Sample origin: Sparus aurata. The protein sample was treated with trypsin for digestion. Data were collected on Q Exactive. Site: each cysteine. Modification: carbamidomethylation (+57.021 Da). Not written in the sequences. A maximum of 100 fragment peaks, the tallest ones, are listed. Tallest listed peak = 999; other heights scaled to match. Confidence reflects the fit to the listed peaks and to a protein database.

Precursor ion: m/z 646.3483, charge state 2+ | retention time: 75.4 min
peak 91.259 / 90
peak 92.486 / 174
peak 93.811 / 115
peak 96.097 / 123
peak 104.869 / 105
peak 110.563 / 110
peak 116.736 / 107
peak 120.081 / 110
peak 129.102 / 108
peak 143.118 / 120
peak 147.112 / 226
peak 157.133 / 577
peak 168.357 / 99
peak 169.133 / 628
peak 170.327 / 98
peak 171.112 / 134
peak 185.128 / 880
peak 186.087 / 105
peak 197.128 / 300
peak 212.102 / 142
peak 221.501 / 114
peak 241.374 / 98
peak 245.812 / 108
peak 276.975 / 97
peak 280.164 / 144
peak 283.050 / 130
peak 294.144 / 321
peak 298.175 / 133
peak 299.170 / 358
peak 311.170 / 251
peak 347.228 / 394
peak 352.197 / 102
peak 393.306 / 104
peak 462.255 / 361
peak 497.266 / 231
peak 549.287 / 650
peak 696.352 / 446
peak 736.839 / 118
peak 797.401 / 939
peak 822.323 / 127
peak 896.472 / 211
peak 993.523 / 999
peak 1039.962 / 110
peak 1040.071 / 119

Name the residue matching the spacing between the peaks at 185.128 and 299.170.
The spacing comes out at 114.042. That corresponds to asparagine (N), residue mass 114.043.

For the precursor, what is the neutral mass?
1290.682 Da; that is (m/z − 1.00728) times 2.

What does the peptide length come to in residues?
Residues: 12.

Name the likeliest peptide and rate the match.
LANPVTFSN[+0.9840]SIK 0.99

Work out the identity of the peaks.
immonium F: 120.081
y1-H2O: 129.102
y1: 147.112
a2: 157.133
int PV-CO: 169.133
b2: 185.128
int AN: 186.087
int PV: 197.128
int NP: 212.102
int PVT-H2O: 280.164
int PVT: 298.175
b3: 299.170
int NPV: 311.170
y3: 347.228
y4: 462.255
y9²⁺: 497.266
y5: 549.287
y6: 696.352
y7: 797.401
y8: 896.472
y9: 993.523

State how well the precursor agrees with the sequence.
Calculated m/z 646.3483 implies an error of +0.1 ppm.

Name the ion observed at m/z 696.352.
m/z 696.352 is identified as y6, representing the last 6 residues (FSNSIK), charge 1+.

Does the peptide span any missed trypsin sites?
Missed sites: 0.